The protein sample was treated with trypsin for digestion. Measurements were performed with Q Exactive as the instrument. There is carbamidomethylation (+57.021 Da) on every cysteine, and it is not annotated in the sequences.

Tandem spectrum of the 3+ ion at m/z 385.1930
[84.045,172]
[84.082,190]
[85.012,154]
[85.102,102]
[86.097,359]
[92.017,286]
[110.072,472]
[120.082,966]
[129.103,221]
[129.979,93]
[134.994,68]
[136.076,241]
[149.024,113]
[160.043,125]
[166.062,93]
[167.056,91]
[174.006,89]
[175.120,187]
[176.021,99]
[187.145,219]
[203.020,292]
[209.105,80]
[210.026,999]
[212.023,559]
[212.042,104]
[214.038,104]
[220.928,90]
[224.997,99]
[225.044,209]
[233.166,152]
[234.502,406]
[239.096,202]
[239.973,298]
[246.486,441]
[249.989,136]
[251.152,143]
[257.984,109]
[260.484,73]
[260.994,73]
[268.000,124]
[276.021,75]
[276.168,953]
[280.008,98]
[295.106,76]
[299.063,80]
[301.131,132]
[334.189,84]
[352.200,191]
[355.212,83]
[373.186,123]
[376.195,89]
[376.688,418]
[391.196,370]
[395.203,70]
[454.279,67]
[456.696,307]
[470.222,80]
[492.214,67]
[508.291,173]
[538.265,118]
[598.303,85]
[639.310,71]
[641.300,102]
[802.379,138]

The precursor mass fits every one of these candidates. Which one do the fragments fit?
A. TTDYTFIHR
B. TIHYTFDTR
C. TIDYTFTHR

Answer: B

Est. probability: 99%
Explained peaks: 175.120 y1, 276.168 y2, 391.196 y3, 538.265 y4, 639.310 y5, 802.379 y6, 470.222 y7++, 352.200 b3, 373.186 y3-H2O, 334.189 b3-H2O, 598.303 b5-H2O, 187.145 a2, 86.097 imm(L/I), 110.072 imm(H), 120.082 imm(F), 136.076 imm(Y)